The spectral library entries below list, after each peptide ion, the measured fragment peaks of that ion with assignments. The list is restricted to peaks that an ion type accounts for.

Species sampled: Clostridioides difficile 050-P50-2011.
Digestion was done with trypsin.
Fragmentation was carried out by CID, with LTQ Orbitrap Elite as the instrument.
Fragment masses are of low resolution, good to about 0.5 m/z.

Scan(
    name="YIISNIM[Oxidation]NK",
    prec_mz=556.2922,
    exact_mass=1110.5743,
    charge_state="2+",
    data=[(836.5, 282, "y7 isotope"), (835.5, 1000, "y7"), (723.4, 112, "y6 isotope"), (722.4, 527, "y6"), (635.3, 95, "y5"), (547.0, 761, "precursor-H2O++"), (521.3, 123, "y4"), (477.3, 107, "b4"), (418.3, 183, "y7++"), (408.3, 122, "y3"), (390.4, 137, "b3"), (277.2, 280, "b2"), (261.1, 105, "y2"), (249.1, 335, "a2")]
)
Posterior probability: 0.95

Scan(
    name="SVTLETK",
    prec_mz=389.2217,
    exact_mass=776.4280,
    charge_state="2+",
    data=[(592.4, 120, "y5 isotope"), (591.4, 1000, "y5"), (490.4, 51, "y4"), (380.3, 862, "precursor-H2O++"), (377.3, 51, "y3"), (296.3, 22, "y5++"), (288.2, 34, "b3"), (248.2, 23, "y2"), (187.1, 193, "b2"), (159.1, 260, "a2")]
)
Posterior probability: 0.99

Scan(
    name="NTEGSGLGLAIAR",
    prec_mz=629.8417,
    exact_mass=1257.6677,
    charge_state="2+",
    data=[(1067.7, 70, "b12-NH3"), (1044.6, 136, "y11 isotope"), (1043.6, 380, "y11"), (1013.5, 120, "b11"), (995.6, 117, "b11-H2O"), (915.6, 234, "y10 isotope"), (914.6, 477, "y10"), (900.5, 65, "b10"), (882.6, 81, "b10-H2O"), (858.6, 77, "y9 isotope"), (857.6, 143, "y9"), (829.5, 85, "b9"), (811.4, 91, "b9-H2O"), (771.5, 128, "y8 isotope"), (770.5, 317, "y8"), (713.6, 171, "y7"), (699.3, 72, "b8-NH3"), (659.3, 74, "b7"), (641.3, 232, "b7-H2O"), (620.7, 1000, "precursor-H2O++"), (601.5, 201, "y6 isotope"), (600.4, 710, "y6"), (572.9, 261, "y12++"), (543.4, 145, "y5"), (522.3, 170, "y11++"), (489.2, 82, "b5"), (471.2, 146, "b5-H2O"), (430.4, 259, "y4"), (384.2, 102, "b4-H2O"), (359.2, 235, "y3"), (327.1, 106, "b3-H2O"), (246.2, 125, "y2"), (216.1, 138, "b2"), (199.3, 68, "b2-NH3")]
)
Posterior probability: 0.99

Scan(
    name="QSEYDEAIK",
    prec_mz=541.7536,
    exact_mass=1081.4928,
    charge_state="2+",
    data=[(919.4, 33, "b8-NH3"), (867.4, 25, "y7"), (807.3, 13, "b7-NH3 isotope"), (806.3, 41, "b7-NH3"), (739.3, 15, "y6 isotope"), (738.4, 57, "y6"), (576.4, 15, "y5 isotope"), (575.3, 90, "y5"), (532.9, 1000, "precursor-H2O++"), (491.2, 22, "b4-NH3"), (460.4, 39, "y4"), (331.2, 18, "y3"), (328.1, 13, "b3-NH3")]
)
Posterior probability: 0.99

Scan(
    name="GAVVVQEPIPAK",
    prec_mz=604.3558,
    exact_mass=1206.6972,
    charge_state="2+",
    data=[(1061.7, 125, "b11"), (981.8, 100, "y9 isotope"), (980.7, 285, "y9"), (894.5, 356, "b9 isotope"), (893.5, 1000, "b9"), (882.6, 179, "y8 isotope"), (881.5, 631, "y8"), (783.4, 145, "y7 isotope"), (782.4, 523, "y7"), (684.4, 113, "b7 isotope"), (683.3, 194, "b7"), (654.4, 370, "y6"), (636.5, 59, "y6-H2O"), (595.1, 564, "precursor-H2O++"), (576.0, 119, "y11++"), (555.4, 86, "b6 isotope"), (554.5, 267, "b6"), (540.5, 158, "y10++"), (525.4, 332, "y5"), (490.9, 225, "y9++"), (426.3, 276, "b5"), (327.2, 151, "b4"), (315.2, 815, "y3"), (228.1, 178, "b3"), (218.2, 57, "y2")]
)
Posterior probability: 0.99